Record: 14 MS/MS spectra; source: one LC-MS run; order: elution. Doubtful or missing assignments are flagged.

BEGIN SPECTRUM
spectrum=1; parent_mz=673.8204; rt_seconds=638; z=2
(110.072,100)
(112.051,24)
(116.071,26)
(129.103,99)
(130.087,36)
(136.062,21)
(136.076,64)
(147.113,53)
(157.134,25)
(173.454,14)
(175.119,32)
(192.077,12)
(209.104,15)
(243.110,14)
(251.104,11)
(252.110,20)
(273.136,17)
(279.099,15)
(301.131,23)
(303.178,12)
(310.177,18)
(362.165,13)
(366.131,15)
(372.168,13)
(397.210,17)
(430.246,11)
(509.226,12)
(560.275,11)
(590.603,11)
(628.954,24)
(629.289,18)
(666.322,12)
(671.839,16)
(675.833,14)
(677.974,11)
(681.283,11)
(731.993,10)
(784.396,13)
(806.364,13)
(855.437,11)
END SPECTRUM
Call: AAYDAATAGEHAAK (confidence 60%); else something else (confidence 40%)
Observed mass: 1345.626 Da
Fragment assignments:
H immonium 110.07
y(1)-H2O 129.10
Y immonium 136.08
y(1) 147.11
y(1)-NH3 130.09
y(13)-H2O 2+ 629.29
y(8) 784.40
y(7)-NH3 666.32
y(9) 855.44

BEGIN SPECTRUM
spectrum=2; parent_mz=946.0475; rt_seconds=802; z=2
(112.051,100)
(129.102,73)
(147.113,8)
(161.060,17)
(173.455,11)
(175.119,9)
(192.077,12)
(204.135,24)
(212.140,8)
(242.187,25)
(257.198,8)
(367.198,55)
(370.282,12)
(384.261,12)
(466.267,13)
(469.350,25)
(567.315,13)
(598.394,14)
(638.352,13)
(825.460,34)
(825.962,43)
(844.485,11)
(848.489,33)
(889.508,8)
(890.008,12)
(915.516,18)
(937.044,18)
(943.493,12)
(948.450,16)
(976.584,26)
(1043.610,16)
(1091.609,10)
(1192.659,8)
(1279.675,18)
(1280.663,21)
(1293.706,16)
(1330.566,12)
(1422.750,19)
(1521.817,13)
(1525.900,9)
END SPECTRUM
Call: not identified
Observed mass: 1890.080 Da

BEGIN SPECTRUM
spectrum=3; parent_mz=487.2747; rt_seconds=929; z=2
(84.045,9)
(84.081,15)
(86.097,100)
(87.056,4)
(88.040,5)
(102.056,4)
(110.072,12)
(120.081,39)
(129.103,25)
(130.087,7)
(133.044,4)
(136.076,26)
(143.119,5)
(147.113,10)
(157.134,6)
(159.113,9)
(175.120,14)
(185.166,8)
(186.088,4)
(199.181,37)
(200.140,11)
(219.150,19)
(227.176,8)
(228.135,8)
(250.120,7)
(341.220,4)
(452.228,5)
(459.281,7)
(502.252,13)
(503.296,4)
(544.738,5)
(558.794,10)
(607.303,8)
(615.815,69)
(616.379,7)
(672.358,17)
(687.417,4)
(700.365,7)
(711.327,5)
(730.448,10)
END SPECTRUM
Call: ANTALNTLR (confidence 85%); else something else (confidence 15%)
Formula: C40H72N14O14 | Calculated monoisotopic mass: 972.5352 Da | Precursor mass error: -0.4 ppm | Matched intensity: 24% | Bond coverage: 5 of 8 | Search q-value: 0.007 | Observed mass: 972.535 Da
Fragment assignments:
L/I immonium 86.10
y(1) 175.12
y(5) 616.38
N immonium 87.06
y(4) 503.30
y(6) 687.42
b(2) 186.09

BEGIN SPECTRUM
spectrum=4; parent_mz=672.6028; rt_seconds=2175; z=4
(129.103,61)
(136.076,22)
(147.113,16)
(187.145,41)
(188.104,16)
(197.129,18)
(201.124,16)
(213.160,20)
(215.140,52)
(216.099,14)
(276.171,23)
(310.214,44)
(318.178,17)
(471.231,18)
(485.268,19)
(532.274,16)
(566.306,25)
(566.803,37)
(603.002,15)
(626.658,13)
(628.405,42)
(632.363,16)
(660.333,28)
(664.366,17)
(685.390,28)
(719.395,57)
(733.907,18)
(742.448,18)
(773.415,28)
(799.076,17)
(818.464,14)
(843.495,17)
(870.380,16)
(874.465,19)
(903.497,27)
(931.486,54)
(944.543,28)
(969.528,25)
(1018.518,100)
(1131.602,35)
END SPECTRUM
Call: FKQLTEDHETEKAVVNVSGTDVLK (confidence 60%); else something else (confidence 40%)
Observed mass: 2686.382 Da
Fragment assignments:
y(1)-H2O 129.10
y(7) 719.40
b(2) 276.17
y(1) 147.11
y(6) 632.36
y(8) 818.46

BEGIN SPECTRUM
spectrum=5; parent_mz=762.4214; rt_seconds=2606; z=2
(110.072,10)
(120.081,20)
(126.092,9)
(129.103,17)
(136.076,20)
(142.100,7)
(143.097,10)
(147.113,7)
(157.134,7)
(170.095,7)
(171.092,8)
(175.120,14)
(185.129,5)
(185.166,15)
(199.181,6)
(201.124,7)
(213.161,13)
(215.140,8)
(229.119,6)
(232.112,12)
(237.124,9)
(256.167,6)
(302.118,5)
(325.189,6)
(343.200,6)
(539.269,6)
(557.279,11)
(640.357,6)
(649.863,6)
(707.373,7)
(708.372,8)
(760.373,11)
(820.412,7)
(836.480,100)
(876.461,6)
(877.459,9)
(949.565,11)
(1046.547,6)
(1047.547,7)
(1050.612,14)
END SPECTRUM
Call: AALSMTIPVGTGIHR (confidence 98%)
Formula: C66H114N20O19S | Calculated monoisotopic mass: 1522.8290 Da | Precursor mass error: -0.5 ppm | Matched intensity: 47% | Bond coverage: 7 of 14 | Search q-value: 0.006 | Observed mass: 1522.828 Da
Fragment assignments:
y(8) 836.48
y(10) 1050.61
y(1) 175.12
y(9) 949.57
b(6)-H2O 557.28
H immonium 110.07
int. TI 215.14
int. LS 201.12
int. AL-CO 157.13
y(6) 640.36
b(4) 343.20
b(3) 256.17
b(4)-H2O 325.19
int. AL 185.13

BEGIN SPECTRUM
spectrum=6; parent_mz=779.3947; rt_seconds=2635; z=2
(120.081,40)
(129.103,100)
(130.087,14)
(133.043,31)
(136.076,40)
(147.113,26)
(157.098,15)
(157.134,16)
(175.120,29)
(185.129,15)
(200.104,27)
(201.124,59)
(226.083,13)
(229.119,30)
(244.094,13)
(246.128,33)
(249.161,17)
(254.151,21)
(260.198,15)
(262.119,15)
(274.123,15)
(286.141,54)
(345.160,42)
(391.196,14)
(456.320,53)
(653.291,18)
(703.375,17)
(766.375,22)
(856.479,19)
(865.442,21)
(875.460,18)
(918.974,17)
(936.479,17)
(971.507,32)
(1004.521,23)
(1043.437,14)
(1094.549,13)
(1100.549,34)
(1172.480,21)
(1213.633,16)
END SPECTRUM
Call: not identified
Observed mass: 1556.775 Da
Part of the spectrum fits: FNSDGTAVIFDSER [z=2] - y(1) 175.12, b(2) 262.12, y(3) 391.20, y(5) 653.29, y(6) 766.38, y(7) 865.44, y(8) 936.48, y(10) 1094.55

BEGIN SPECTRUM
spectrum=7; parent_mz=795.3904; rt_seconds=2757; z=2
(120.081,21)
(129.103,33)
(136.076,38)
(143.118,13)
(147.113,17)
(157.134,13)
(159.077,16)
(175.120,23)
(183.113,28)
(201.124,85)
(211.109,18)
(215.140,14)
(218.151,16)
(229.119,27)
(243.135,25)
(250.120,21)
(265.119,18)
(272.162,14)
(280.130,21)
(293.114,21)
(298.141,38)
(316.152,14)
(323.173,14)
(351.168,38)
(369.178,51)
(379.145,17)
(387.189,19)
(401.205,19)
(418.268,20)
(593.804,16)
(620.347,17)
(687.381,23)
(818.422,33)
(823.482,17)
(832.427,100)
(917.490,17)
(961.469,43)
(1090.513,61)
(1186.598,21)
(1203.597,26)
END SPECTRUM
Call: unknown
Observed mass: 1588.766 Da

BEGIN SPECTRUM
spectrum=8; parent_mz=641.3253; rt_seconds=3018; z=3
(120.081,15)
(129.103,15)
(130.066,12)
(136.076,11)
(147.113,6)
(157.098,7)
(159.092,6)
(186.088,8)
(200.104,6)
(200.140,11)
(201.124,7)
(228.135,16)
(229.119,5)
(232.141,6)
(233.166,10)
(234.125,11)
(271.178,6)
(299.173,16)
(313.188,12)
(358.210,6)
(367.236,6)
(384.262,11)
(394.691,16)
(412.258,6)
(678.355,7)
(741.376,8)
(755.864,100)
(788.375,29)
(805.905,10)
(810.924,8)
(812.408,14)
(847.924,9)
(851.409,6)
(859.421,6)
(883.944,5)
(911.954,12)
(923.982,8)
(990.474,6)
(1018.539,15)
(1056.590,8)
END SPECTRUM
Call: VGAALPMMTAEGYRIEGR (confidence 90%)
Formula: C82H136N24O25S2 | Calculated monoisotopic mass: 1920.9550 Da | Precursor mass error: -0.5 ppm | Matched intensity: 54% | Bond coverage: 6 of 17 | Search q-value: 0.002 | Observed mass: 1920.954 Da
Fragment assignments:
y(13) 2+ 755.86
b(4) 299.17
b(3) 228.14
a(2) 129.10
y(14) 2+ 812.41
int. GAAL 313.19
y(17) 2+ 911.95
a(3) 200.14
a(5) 384.26
Y immonium 136.08
y(15) 2+ 847.92
b(2) 157.10
y(2) 232.14
a(4) 271.18
b(5) 412.26
int. GAA 200.10

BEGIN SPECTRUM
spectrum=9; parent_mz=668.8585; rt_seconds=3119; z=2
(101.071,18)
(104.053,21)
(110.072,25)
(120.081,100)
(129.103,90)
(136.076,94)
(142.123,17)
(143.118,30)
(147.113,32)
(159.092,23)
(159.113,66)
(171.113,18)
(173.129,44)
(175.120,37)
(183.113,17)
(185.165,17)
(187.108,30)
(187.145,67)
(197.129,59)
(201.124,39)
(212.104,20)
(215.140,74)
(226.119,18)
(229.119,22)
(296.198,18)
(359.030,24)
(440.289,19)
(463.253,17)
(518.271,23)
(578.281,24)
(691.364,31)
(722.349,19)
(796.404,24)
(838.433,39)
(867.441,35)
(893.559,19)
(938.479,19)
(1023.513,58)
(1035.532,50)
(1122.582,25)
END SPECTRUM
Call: TISSLVEDGFIR (confidence 40%); else something else (confidence 60%)
Observed mass: 1335.702 Da
Fragment assignments:
F immonium 120.08
b(2) 215.14
a(2) 187.15
b(2)-H2O 197.13
y(1) 175.12
y(10) 1122.58
Further peaks fit a co-eluting peptide: SVNPAAMEIFTR [z=2] - b(2) 187.11, y(6) 796.40, y(7) 867.44, y(8) 938.48, y(9) 1035.53

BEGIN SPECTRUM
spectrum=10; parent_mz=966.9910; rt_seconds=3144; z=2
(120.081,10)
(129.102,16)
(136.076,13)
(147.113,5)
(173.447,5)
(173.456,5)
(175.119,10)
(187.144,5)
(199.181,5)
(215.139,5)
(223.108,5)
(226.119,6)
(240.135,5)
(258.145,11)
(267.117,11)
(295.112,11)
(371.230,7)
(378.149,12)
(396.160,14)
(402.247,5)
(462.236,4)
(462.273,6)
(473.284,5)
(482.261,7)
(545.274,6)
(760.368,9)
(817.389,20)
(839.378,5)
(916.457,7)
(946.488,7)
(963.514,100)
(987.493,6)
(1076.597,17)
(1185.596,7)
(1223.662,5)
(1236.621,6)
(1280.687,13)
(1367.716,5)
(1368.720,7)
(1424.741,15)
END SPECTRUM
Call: none found
Observed mass: 1931.967 Da

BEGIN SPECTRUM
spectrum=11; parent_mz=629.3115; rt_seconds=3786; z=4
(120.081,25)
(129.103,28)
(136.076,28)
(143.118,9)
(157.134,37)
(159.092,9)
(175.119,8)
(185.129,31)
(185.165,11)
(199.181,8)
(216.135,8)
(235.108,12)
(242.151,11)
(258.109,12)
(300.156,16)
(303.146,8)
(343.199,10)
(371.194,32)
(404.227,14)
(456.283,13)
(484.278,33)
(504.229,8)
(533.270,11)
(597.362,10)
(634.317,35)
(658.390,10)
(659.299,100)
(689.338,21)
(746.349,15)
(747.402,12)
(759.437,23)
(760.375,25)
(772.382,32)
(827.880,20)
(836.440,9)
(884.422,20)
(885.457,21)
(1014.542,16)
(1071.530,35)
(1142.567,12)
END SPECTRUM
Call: WKDFTGLRNEEDYLITETGAR (confidence 90%)
Formula: C111H168N30O37 | Calculated monoisotopic mass: 2513.2187 Da | Precursor mass error: -0.7 ppm | Matched intensity: 25% | Bond coverage: 7 of 20 | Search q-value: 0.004 | Observed mass: 2513.217 Da
Fragment assignments:
y(6) 634.32
Y immonium 136.08
F immonium 120.08
b(13) 2+ 827.88
b(14) 2+ 884.42
b(12) 2+ 746.35
y(4) 404.23
y(7) 747.40
y(5) 533.27
W immonium 159.09
y(1) 175.12

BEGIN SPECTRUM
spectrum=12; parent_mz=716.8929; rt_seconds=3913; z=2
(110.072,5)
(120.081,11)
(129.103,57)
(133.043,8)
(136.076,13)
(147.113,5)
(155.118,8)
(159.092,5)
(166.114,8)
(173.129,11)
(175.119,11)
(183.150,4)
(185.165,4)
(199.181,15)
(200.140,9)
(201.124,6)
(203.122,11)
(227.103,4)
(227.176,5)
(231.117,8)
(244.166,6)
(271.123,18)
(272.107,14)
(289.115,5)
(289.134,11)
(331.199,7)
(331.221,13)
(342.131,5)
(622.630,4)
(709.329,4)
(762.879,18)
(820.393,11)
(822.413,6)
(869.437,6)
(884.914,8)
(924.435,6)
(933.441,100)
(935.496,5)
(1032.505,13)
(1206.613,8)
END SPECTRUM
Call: IIGDVLLNAYEGR (confidence 90%)
Formula: C64H105N17O20 | Calculated monoisotopic mass: 1431.7722 Da | Precursor mass error: -0.6 ppm | Matched intensity: 14% | Bond coverage: 5 of 12 | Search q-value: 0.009 | Observed mass: 1431.771 Da
Fragment assignments:
a(2) 199.18
Y immonium 136.08
y(1) 175.12
y(11) 1206.61
y(7) 822.41
y(8) 935.50
b(2) 227.18
y(6) 709.33
Further peaks fit a co-eluting peptide: SSNIYDYFLSPK [z=2] - y(1) 147.11, y(2) 244.17, b(3) 289.12, y(3) 331.20, y(7) 869.44, y(8) 1032.51

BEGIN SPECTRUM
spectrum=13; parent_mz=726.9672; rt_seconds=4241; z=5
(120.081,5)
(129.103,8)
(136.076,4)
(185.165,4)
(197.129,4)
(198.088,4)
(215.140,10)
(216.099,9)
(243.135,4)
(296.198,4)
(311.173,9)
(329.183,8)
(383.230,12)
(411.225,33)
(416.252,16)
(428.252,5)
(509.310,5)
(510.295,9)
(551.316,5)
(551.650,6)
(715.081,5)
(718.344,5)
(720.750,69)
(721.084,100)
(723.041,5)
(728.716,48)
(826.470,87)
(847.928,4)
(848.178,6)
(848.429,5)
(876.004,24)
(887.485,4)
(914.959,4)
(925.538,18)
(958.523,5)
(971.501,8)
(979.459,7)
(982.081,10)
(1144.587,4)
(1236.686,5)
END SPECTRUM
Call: none found
Observed mass: 3629.800 Da

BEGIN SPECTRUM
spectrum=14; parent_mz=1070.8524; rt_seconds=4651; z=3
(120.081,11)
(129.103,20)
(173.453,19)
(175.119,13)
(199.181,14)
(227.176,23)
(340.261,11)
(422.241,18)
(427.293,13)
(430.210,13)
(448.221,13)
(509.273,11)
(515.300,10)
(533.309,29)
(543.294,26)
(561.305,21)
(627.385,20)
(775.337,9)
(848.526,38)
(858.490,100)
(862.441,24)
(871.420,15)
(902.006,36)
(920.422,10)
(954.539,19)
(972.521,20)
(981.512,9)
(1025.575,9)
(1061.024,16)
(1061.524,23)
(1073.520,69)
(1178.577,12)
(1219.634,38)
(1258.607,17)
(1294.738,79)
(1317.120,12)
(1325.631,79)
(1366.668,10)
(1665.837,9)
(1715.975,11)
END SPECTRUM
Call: LGSFGVPLQQMGEFLNLADEQEGQTKMDK (confidence 60%); else something else (confidence 40%)
Observed mass: 3209.535 Da
Fragment assignments:
y(23) 2+ 1325.63
a(6) 533.31
b(6)-H2O 543.29
b(6) 561.31
y(1)-H2O 129.10
y(23)-NH3 2+ 1317.12
F immonium 120.08
y(24)-NH3 2+ 1366.67

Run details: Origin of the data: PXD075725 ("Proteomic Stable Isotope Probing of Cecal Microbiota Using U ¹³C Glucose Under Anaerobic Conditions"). Proteins extracted from anaerobic cultures, FASP trypsin digestion (30 kDa filters), desalted; 1 µg peptides on XSelect CSH C18 nanoLC, 90 min gradient, Orbitrap Fusion DDA, HCD MS2 at 30,000 resolution, 5 m/z isolation window. The sample: organism: mouse cecal microbiota; treatment: 100% U-13C glucose labelling; medium: deoxygenated M9 medium with 0.3 g/L sodium thioglycolate; setting: anaerobic incubation. Protein cleavage by trypsin. Data were collected with HCD fragmentation on Orbitrap Fusion Lumos.